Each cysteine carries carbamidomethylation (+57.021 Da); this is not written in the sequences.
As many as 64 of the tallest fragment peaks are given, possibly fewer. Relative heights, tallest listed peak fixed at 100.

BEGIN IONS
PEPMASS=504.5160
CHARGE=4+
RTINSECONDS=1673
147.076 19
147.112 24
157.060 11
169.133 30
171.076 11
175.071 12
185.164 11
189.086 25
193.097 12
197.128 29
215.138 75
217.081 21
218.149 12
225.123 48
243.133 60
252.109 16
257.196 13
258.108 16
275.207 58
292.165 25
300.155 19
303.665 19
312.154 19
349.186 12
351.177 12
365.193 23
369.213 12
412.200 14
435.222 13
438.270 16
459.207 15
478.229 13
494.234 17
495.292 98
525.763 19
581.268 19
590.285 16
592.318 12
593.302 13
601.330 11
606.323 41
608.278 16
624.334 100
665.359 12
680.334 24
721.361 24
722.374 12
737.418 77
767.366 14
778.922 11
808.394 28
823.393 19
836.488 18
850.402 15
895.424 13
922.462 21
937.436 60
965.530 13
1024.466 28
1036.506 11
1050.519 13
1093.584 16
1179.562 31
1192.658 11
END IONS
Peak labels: 624.334 [y5], 495.292 [y4], 737.418 [y6], 215.138 [a2], 243.133 [b2], 275.207 [y2], 225.123 [b2-H2O], 606.323 [y5-H2O], 1179.562 [b10], 292.165 [int(YK)], 189.086 [int(SE-CO)], 147.112 [y1], 365.193 [int(LNH)], 217.081 [int(SE)], 922.462 [b8], 303.665 [y5-H2O²⁺], 312.154 [b3-H2O], 823.393 [b7], 300.155 [int(LEG)], 525.763 [b9²⁺], 147.076 [int(SS-CO)], 836.488 [y7], 494.234 [int(ELNH)], 438.270 [y3], 590.285 [b10²⁺], 252.109 [int(NH)], 1093.584 [y9], 258.108 [int(QE)], 459.207 [b4], 412.200 [b7²⁺], 965.530 [y8], 478.229 [int(EGYK)], 257.196 [y2-H2O], 1050.519 [b9], 369.213 [y6²⁺], 665.359 [y11²⁺], 349.186 [int(GYK)], 351.177 [int(NHV)], 175.071 [int(SS)], 778.922 [y13²⁺], 1192.658 [y10], 157.060 [int(SS-H2O)]
Candidate sequences:
1. [Acetyl]-LSSELNHVQEVLEGYKK: medium, 80%
Neutral mass: 2014.035 Da

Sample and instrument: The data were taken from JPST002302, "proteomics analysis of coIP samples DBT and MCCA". The sample was prepared from Mus musculus. Experimental condition: treatment: anti-MCCA antibody pull-down. Proteins were cut into peptides with trypsin. Fragmentation by HCD; spectra measured on Q Exactive.